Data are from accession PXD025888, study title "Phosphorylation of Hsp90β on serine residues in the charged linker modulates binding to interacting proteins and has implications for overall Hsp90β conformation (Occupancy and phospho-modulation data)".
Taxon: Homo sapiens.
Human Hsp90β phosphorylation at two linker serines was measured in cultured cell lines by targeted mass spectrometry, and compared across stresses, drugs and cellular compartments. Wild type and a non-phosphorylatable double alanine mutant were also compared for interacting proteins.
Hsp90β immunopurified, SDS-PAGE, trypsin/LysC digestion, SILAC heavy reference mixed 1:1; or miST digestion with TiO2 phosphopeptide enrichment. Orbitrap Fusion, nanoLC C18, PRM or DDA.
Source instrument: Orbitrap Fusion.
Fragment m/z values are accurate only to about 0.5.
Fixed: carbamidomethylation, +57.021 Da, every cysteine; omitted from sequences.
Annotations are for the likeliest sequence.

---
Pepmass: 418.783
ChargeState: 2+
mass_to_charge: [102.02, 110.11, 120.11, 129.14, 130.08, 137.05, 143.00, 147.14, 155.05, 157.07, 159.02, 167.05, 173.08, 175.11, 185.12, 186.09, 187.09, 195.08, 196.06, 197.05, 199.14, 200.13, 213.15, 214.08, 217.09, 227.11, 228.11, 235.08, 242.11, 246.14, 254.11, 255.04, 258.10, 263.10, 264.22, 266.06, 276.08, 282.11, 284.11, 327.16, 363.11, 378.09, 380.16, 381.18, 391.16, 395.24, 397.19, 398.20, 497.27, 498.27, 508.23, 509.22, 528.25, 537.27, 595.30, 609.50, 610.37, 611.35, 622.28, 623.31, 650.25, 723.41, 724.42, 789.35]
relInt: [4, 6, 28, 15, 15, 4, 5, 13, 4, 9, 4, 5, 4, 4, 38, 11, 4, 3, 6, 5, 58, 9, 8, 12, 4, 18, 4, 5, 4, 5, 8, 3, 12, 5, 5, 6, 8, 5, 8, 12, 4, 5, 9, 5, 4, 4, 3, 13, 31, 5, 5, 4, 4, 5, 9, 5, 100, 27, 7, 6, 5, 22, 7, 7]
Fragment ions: [(167.05, "y1-H2O"), (185.12, "y1"), (199.14, "a2"), (227.11, "b2"), (284.11, "y2"), (380.16, "y3-H2O"), (398.20, "y3"), (497.27, "y4"), (498.27, "y4 M+1"), (610.37, "y5"), (611.35, "y5 M+1"), (723.41, "y6"), (724.42, "y6 M+1")]
Sequence: IILVNVR[Label:13C(6)15N(4)]
Reliability: 0.99
Mods: a heavy SILAC label on R7; Formula: C32[13C]6H71N7[15N]4O9; Share of listed intensity explained: 50%; Cleavages seen: 6 of 6; Protein's organism: Homo sapiens; Order not fixed by the main ion series: none